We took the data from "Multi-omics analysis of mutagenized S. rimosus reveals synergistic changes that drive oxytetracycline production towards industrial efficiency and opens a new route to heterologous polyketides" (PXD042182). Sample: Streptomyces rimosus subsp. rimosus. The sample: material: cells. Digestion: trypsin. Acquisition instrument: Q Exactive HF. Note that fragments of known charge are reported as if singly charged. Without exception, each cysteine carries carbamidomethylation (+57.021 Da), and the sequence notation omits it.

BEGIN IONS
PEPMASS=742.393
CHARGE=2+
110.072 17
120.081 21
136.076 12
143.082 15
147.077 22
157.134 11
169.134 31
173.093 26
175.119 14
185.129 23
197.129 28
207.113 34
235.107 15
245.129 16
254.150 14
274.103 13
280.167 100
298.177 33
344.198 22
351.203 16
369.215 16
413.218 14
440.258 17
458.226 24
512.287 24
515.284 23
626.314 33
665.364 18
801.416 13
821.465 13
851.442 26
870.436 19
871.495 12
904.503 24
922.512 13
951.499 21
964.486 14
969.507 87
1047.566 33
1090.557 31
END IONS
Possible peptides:
* LASADPAPFVPVTAAG	highly likely
Modifications: none
Elemental formula: C68H106N16O21
Calculated monoisotopic mass: 1482.7718 Da
Share of listed intensity explained: 54%
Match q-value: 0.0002
Protein: Long-chain-fatty-acid--CoA ligase (lcfB1, A0ABY3YSN3)
Position in protein: 629-644
Taxon: Streptomyces rimosus
Peak identities: 120.081: imm(F) | 147.077: y2 | 157.134: a2 | 185.129: b2 | 254.150: b3-H2O | 274.103: internal-SAD | 280.167: internal-PVT-H2O | 298.177: internal-PVT | 344.198: internal-PFV | 369.215: internal-PVTA | 413.218: internal-PAPF | 458.226: b5 | 512.287: internal-PAPFV | 515.284: y6 | 626.314: b7 | 870.436: b9 | 951.499: b10-H2O | 969.507: b10